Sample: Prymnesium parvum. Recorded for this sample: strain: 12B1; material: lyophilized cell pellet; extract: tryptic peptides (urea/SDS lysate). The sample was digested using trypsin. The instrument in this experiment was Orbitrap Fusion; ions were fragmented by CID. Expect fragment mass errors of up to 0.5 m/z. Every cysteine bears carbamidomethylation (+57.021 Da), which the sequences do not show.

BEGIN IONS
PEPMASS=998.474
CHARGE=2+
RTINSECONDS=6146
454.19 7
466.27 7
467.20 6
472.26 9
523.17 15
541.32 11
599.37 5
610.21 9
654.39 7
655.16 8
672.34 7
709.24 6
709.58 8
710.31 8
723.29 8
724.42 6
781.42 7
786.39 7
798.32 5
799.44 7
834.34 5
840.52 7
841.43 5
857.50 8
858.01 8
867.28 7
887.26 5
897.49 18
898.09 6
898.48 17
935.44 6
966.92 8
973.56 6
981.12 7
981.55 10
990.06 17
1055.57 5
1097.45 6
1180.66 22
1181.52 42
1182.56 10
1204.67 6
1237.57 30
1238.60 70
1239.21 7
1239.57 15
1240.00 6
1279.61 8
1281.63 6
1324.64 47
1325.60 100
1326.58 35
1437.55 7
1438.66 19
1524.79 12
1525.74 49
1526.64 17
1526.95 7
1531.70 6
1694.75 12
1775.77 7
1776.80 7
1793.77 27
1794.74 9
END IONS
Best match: VGDSISISGPWGMNEYVGK [near certain, 99%]
Elemental formula: C88H134N22O29S
Calculated monoisotopic mass: 1994.9408 Da
Explained intensity: 25%
Protein match: NADH-cytochrome b5 reductase (AB1Y20_023519, A0AB34JGY7)
What each peak is: {"b5-H2O": 454.19, "y4": 466.27, "b5": 472.26, "b6-H2O": 541.32, "b7-H2O": 654.39, "b7": 672.34, "y6": 709.58, "y13-H2O 2+": 710.31, "b9-NH3": 799.44, "y7": 840.52, "y8": 897.49, "y10": 1180.66, "y11": 1237.57, "y12": 1324.64, "y14": 1524.79, "b17-NH3": 1775.77, "b17-NH3 M+1": 1776.80}